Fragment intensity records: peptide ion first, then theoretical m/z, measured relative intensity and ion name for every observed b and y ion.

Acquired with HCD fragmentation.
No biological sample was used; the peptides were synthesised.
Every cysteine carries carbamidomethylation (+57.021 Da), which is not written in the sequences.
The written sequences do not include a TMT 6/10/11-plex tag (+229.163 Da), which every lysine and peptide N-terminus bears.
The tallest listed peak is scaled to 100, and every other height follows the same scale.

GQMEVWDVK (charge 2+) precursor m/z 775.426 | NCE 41
287.192	36	b1
376.276	43	y1
415.250	62	b2
475.344	63	y2
546.291	35	b3
590.371	15	y3
675.333	100	b4
774.402	31	b5
776.450	19	y4
875.519	6	y5
960.481	5	b6
1004.561	2	y6
1075.508	29	b7
1135.602	2	y7
1174.576	2	b8

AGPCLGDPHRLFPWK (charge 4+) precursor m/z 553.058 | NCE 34
120.081	5	F immonium
301.207	3	b1
330.208	22	y3²⁺
358.229	29	b2
376.276	20	y1
403.742	1	y4²⁺
404.912	1	y7³⁺
430.891	8	b10³⁺
437.263	24	y8³⁺
455.282	2	b3
468.585	9	b11³⁺
494.612	1	y10³⁺
517.608	3	b12³⁺
538.334	5	y6²⁺
549.959	1	b13³⁺
562.355	16	y2
567.782	1	b9²⁺
606.864	10	y7²⁺
615.312	41	b4
645.832	8	b10²⁺
655.390	100	y8²⁺
659.408	31	y3
702.374	8	b11²⁺
712.904	7	y9²⁺
728.396	3	b5
741.414	31	y10²⁺
775.909	11	b12²⁺
785.418	2	b6
797.956	10	y11²⁺
806.476	1	y4
877.972	2	y12²⁺
900.445	15	b7

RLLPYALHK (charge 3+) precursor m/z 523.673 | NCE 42
193.639	14	b1²⁺
250.181	5	b2²⁺
257.171	70	y2²⁺
306.723	11	b3²⁺
313.713	5	y3²⁺
349.232	2	y4²⁺
355.250	31	b4²⁺
376.276	100	y1
386.271	15	b1
436.781	35	b5²⁺
472.300	29	b6²⁺
479.290	1	y6²⁺
499.355	4	b2
513.335	72	y2
528.842	6	b7²⁺
597.371	1	b8²⁺
612.439	9	b3
626.419	18	y3
697.456	11	y4
709.492	2	b4
860.519	3	y5
872.556	13	b5
943.593	17	b6
957.572	3	y6
1056.677	7	b7

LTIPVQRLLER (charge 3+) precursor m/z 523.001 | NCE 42
175.119	90	y1
304.162	9	y2
343.254	30	b1
343.719	3	y5²⁺
407.748	3	y6²⁺
417.246	13	y3
444.302	91	b2
505.809	28	y8²⁺
519.337	19	b7²⁺
530.330	25	y4
557.386	100	b3
562.351	7	y9²⁺
575.879	6	b8²⁺
612.875	16	y10²⁺
632.421	6	b9²⁺
654.439	3	b4
696.942	13	b10²⁺
753.507	9	b5
881.566	1	b6
1010.611	7	y8

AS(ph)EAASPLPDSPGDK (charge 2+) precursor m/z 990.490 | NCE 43
301.207	38	b1
376.276	100	y1
468.206	4	b2
548.324	5	y3
597.248	5	b3
645.377	49	y4
668.285	8	b4
732.409	33	y5
739.323	2	b5
847.436	3	y6
944.489	21	y7
1154.625	4	y9

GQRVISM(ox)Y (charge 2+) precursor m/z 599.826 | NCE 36
182.081	76	y1
287.192	21	b1
329.117	24	y2
335.714	33	b4²⁺
392.256	52	b5²⁺
415.250	21	b2
416.149	12	y3
435.772	100	b6²⁺
509.289	70	b7²⁺
571.351	21	b3
670.420	21	b4
783.504	24	b5
870.536	36	b6

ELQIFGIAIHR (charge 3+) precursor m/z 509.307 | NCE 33
156.593	1	y2²⁺
175.119	12	y1
213.135	2	y3²⁺
248.653	7	y4²⁺
305.195	5	y5²⁺
312.178	12	y2
333.706	7	y6²⁺
359.213	6	b1
407.240	12	y7²⁺
425.262	18	y3
463.782	1	y8²⁺
472.297	22	b2
496.299	54	y4
600.355	100	b3
609.383	14	y5
666.405	83	y6
713.440	59	b4
813.473	39	y7
860.508	6	b5
917.529	22	b6
926.557	5	y8
1030.613	2	b7

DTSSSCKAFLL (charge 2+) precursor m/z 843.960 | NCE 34
245.186	3	y2
345.197	59	b1
446.245	15	b2
533.277	12	b3
612.818	52	b7²⁺
620.309	9	b4
648.337	80	b8²⁺
707.341	10	b5
721.871	100	b9²⁺
778.413	48	b10²⁺
820.549	5	y5
867.372	7	b6
980.580	3	y6
1154.644	4	y8
1224.630	1	b7
1241.676	4	y9
1295.667	1	b8
1342.724	7	y10